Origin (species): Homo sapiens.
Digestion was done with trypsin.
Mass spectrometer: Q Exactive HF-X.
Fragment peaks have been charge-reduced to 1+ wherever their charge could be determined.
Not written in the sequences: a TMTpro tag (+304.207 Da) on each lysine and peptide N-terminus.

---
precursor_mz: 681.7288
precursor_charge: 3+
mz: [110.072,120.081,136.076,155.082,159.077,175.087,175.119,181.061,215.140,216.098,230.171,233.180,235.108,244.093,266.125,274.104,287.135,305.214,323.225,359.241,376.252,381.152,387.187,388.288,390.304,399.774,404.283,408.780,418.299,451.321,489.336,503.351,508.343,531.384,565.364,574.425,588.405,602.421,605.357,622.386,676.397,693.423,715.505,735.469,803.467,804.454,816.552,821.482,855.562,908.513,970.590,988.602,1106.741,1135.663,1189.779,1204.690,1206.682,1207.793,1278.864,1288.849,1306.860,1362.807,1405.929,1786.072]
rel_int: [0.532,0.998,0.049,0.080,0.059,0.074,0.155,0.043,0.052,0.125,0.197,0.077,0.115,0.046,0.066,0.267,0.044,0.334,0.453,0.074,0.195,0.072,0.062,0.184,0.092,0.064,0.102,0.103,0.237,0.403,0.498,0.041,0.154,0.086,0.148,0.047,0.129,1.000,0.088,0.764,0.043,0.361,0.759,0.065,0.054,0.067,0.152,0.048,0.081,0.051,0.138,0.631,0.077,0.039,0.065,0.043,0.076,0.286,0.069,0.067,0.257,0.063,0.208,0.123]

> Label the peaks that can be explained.
602.421  b3+
120.081  Imm-F
622.386  y3+
715.505  b4+
988.602  b7+
489.336  b2+
451.321  y1+
693.423  y4+
305.214  tag ion
274.104  internal TGD
376.252  b1+
816.552  b5+
565.364  y2+
970.590  b7-H2O+
216.098  internal SQ
235.108  internal FS
605.357  y3-NH3+
855.562  b6-H2O+
804.454  y5-NH3+
387.187  internal LTGD
159.077  internal TG
215.140  internal LT
908.513  y6+
821.482  y5+
574.425  a3+
287.135  internal SQA
676.397  y4-NH3+
1204.690  b9-H2O+
1135.663  b8+

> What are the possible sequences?
ALLLTGDFSQAGNK
Conf.: 99%
Runners-up: none in contention

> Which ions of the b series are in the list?
b1, b2, b3, b4, b5, b7 and b8.

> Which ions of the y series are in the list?
y1, y2, y3, y4, y5 and y6.